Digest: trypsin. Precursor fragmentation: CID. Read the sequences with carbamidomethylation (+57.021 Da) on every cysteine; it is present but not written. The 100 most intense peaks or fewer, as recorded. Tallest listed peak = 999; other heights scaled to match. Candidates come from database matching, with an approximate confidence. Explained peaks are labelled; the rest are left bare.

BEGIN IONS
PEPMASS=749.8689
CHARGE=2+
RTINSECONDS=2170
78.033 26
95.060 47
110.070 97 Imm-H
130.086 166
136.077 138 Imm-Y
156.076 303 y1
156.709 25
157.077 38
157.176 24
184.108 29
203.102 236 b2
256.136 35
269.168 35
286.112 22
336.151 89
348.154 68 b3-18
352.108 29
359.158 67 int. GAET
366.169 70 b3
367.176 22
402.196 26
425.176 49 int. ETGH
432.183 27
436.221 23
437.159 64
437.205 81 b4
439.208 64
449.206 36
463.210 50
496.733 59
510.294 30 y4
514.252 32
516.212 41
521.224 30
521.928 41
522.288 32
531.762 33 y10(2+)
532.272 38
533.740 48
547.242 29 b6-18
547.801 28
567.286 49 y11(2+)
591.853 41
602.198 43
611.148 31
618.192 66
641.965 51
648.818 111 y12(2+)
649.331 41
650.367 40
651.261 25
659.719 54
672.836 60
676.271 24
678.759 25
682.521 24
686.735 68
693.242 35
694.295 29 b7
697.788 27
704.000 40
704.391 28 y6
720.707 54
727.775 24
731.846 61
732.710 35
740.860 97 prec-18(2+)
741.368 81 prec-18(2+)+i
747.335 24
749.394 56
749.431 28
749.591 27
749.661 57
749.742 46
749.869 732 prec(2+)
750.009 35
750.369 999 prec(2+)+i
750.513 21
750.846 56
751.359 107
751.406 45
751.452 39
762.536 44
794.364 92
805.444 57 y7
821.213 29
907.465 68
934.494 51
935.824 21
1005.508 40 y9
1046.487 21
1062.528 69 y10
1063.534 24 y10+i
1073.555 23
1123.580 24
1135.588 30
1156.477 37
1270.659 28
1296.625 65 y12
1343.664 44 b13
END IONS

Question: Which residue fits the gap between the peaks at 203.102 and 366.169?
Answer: The distance between the peaks is 163.067, which fits the residue mass of tyrosine (Y), 163.063.

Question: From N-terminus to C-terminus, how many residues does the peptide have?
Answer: The peptide has 14 residues.

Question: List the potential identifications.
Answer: TTYAGAETGHQLLH
ID confidence: 99%

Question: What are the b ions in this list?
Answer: b2, b3, b4, b7 and b13.

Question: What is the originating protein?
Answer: succinate dehydrogenase (sdhA, I3R8D5), residues 121 to 134.

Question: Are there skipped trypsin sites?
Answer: Zero.